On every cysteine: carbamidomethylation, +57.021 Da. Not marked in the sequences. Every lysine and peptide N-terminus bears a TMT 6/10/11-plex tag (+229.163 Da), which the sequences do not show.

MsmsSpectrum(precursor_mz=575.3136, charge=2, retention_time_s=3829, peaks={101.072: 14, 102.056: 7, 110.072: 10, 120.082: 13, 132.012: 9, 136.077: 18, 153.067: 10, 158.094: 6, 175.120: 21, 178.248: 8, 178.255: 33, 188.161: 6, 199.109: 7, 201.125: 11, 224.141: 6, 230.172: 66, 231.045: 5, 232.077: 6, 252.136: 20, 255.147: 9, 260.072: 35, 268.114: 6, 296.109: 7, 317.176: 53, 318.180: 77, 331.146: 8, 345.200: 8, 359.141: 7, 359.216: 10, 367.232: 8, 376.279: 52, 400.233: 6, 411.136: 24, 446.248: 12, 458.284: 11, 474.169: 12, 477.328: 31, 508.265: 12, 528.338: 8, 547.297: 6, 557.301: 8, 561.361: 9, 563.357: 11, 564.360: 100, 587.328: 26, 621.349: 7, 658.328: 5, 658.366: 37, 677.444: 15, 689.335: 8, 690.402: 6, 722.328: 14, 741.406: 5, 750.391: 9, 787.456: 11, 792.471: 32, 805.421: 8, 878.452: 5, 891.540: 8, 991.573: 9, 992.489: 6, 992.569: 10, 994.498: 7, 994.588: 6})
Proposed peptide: DYLEQPR
Estimated probability: 0.90
Modified residues: only the fixed ones
Molecular formula: C48[13C]4H81N12[15N]O16
Calculated monoisotopic mass: 1148.6029 Da
Precursor mass error: +8.5 ppm
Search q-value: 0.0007
Taxon: Desulfitobacterium hafniense
Observed mass: 1148.613 Da
Fragment annotation: whole tag at 230.172, y1+ at 175.120, imm. Y at 136.077, imm. Q at 101.072, b2+ at 508.265, b4+ at 750.391, y2-NH3+ at 255.147, b1+ at 345.200, y6+ at 805.421, imm. E at 102.056, b3+ at 621.349, y1-NH3+ at 158.094, y3+ at 400.233, b5+ at 878.452

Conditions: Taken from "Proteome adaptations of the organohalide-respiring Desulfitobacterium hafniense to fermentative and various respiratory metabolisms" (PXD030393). The sample originates from Desulfitobacterium hafniense DCB-2. Sample conditions: strain: DCB-2; material: cells; extract: OFF-Gel peptide fraction; fraction: 01. Protein cleavage by trypsin. The instrument was Orbitrap Fusion Lumos, and the fragmentation method was HCD.